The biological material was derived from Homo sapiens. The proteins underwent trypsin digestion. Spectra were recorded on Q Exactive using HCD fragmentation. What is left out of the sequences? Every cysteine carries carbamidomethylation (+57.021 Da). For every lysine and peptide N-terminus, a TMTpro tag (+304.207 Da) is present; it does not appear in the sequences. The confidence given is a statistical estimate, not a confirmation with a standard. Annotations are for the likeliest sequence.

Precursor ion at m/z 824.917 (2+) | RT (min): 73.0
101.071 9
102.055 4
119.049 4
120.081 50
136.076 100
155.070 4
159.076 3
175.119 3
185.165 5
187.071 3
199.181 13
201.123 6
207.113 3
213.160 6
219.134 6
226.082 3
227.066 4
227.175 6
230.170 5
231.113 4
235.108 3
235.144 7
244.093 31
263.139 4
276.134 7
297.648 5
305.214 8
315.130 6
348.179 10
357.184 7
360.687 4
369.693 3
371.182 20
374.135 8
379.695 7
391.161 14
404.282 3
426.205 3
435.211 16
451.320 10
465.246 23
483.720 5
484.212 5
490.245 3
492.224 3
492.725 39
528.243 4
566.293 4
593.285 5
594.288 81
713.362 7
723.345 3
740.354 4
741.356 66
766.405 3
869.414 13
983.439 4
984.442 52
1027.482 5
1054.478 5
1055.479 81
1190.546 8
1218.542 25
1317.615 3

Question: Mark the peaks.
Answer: 219.134 = y2 +LS | 465.246 = b1 +C | 594.288 = b2 +E | 741.356 = b3 +F | 869.414 = b4 +Q | 984.442 = b5 +D | 1055.479 = b6 +A | 1218.542 = b7 +Y | 1317.615 = b8 +V | 201.123 = y2-H2O | 723.345 = b3-H2O | 566.293 = a2 | 713.362 = a3 | 1027.482 = a6 | 1190.546 = a7 | 159.076 = internal DA-CO | 185.165 = internal VL-CO | 187.071 = internal DA | 199.181 = internal LL-CO | 207.113 = internal AY-CO | 213.160 = internal VL | 227.175 = internal LL | 235.108 = internal AY | 235.144 = internal YV-CO | 244.093 = internal QD | 263.139 = internal YV | 276.134 = internal FQ | 315.130 = internal QDA | 391.161 = internal FQD | 101.071 = imm(Q) | 102.055 = imm(E) | 120.081 = imm(F) | 136.076 = imm(Y) | 305.214 = cleaved tag

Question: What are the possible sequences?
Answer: CEFQDAYVLLS (firm, 99%)